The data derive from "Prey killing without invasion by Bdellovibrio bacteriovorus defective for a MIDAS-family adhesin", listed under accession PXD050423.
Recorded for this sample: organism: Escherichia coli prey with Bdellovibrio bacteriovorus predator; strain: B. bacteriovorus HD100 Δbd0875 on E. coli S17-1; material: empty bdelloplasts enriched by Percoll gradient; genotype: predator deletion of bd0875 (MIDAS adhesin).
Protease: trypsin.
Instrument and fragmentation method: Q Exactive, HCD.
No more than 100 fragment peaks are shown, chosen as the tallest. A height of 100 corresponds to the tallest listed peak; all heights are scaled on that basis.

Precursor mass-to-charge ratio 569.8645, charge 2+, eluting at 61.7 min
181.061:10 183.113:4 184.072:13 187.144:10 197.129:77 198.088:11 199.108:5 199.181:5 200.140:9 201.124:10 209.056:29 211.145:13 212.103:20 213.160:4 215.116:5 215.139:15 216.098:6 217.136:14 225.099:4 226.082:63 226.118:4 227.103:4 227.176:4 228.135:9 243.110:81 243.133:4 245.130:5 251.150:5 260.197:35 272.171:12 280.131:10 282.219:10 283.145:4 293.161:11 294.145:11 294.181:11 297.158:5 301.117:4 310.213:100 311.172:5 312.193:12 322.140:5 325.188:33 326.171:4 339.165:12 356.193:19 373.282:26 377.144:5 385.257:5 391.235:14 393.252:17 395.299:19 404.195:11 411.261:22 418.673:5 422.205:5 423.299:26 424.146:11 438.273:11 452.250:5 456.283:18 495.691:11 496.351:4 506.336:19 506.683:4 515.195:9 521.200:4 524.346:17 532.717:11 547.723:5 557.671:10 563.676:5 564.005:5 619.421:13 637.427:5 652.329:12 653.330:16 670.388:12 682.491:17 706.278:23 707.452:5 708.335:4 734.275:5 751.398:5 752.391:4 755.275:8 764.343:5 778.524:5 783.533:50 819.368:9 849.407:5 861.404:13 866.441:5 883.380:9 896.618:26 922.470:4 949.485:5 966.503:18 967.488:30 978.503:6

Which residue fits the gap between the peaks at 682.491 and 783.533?
The spacing comes out at 101.042. That corresponds to threonine (T), residue mass 101.048.

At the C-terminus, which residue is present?
K, that is, lysine.

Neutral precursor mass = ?
Taking the proton mass 1.00728 off the m/z and then multiplying by 2 gives 1137.714 Da.

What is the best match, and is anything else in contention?
NQITLPVILK, high

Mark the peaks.
a(2): 215.116
b(2)-H2O: 225.099
b(2)-NH3: 226.082
b(2): 243.110
y(2): 260.197
internal-TLP-H2O: 294.181
internal-LPV: 310.213
internal-TLP: 312.193
b(3)-NH3: 339.165
b(3): 356.193
y(3): 373.282
internal-TLPV: 411.261
internal-LPVI: 423.299
internal-QITL: 456.283
y(6): 682.491
y(7): 783.533
y(8): 896.618